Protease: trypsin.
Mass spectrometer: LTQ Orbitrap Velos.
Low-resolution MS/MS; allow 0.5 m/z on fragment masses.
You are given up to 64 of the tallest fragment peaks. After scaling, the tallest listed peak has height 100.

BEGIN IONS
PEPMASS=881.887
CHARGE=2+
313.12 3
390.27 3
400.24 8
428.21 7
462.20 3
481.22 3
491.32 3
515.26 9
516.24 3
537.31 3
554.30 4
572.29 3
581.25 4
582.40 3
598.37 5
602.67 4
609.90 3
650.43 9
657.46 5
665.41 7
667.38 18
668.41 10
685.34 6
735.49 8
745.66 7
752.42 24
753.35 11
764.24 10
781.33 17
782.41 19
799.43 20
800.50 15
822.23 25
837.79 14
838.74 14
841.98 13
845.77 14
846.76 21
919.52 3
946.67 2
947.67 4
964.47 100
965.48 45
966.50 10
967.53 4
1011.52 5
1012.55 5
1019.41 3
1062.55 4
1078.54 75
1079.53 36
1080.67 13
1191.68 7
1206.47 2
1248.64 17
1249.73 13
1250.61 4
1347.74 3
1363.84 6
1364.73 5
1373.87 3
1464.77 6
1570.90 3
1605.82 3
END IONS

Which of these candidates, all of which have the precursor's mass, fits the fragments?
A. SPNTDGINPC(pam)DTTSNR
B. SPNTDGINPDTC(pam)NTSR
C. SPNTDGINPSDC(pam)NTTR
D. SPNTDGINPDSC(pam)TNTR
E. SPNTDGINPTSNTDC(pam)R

Best fit: D
Counting the matched b and y ions gives 12 for A, 14 for B, 14 for C, 18 for D and 12 for E.

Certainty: 0.90
What each peak is: 390.27 (y3), 400.24 (b4), 491.32 (y4), 515.26 (b5), 516.24 (b5+i), 554.30 (b6-18), 572.29 (b6), 657.46 (a7), 665.41 (y5), 667.38 (b7-18), 685.34 (b7), 752.42 (y6), 753.35 (y6+i), 781.33 (b8-18), 782.41 (b8-17), 799.43 (b8), 964.47 (y8), 965.48 (y8+i), 1011.52 (b10), 1078.54 (y9), 1079.53 (y9+i), 1191.68 (y10), 1248.64 (y11), 1249.73 (y11+i), 1464.77 (y13)